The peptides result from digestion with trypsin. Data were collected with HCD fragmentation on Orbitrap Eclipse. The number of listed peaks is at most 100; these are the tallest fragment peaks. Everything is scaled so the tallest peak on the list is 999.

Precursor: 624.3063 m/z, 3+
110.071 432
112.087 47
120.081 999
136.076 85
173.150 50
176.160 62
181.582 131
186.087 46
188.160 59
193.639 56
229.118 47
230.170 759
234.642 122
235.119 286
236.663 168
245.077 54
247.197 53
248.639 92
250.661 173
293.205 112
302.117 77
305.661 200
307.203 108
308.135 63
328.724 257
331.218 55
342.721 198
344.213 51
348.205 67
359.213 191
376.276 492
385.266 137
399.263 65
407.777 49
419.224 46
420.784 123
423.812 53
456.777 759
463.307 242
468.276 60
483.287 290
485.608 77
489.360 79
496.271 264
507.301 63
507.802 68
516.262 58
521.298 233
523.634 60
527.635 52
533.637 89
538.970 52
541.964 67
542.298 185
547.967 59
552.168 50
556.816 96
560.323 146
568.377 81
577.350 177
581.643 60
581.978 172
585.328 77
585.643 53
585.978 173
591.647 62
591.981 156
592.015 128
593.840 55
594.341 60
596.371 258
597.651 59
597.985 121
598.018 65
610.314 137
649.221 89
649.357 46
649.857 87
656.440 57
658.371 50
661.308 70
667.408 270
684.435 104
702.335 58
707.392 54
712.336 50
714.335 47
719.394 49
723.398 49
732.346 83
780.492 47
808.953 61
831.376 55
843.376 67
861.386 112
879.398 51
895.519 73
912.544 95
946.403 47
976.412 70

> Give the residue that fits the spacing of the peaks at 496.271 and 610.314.
The separation is 114.043, consistent with asparagine (N) at residue mass 114.043.

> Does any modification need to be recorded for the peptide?
Yes, the peptide bears a TMT 6/10/11-plex tag on the N-terminus, phosphorylation on Y5 and a TMT 6/10/11-plex tag on K11.

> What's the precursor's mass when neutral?
Applying (m/z − 1.00728) × 3 yields 1869.897 Da.

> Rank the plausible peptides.
(tmt)-HENIY(ph)DNVNSK(tmt) [high, 95%]

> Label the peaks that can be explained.
ion	m/z
cleaved tag	230.170
y1+	376.276
immonium H	110.071
b2+	496.271
y2+	463.307
b3++	305.661
y3+	577.350
y3-NH3+	560.323
b3+	610.314
b2++	248.639
immonium Y	136.076
prec-H3PO4+++	591.647
a2+	468.276
b4+	723.398

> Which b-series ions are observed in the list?
b2, b3 and b4.